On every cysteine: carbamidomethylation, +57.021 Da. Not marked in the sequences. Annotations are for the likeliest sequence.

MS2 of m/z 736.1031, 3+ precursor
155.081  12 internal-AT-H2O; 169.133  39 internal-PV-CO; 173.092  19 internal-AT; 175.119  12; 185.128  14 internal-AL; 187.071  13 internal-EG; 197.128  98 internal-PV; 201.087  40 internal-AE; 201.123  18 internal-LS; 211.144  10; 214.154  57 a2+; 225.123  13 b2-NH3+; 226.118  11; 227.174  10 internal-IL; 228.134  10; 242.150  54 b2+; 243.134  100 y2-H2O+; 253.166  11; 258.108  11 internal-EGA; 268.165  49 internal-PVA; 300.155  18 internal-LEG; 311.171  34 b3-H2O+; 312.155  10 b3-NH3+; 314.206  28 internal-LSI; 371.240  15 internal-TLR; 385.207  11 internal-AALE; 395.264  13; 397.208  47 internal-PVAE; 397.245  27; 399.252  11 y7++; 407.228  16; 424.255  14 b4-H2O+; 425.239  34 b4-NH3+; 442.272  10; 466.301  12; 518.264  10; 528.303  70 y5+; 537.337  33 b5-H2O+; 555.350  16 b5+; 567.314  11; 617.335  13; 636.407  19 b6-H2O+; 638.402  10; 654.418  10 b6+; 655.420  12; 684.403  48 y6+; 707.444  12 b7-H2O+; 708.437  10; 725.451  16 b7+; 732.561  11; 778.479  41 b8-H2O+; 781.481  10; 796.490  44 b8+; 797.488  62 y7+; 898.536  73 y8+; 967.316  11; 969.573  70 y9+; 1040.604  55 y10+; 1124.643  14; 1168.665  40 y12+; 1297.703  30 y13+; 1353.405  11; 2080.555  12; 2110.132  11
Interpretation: QLSILVAALEGAAATLRPVAEL
ID confidence: 99%
Not ruled out: nothing close
Elemental formula: C99H172N26O30; Mass error: +6.4 ppm; Backbone bonds with an ion: 13 of 21; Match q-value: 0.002

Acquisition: Proteolytic enzyme: trypsin. Instrument = Q Exactive; fragmentation = HCD.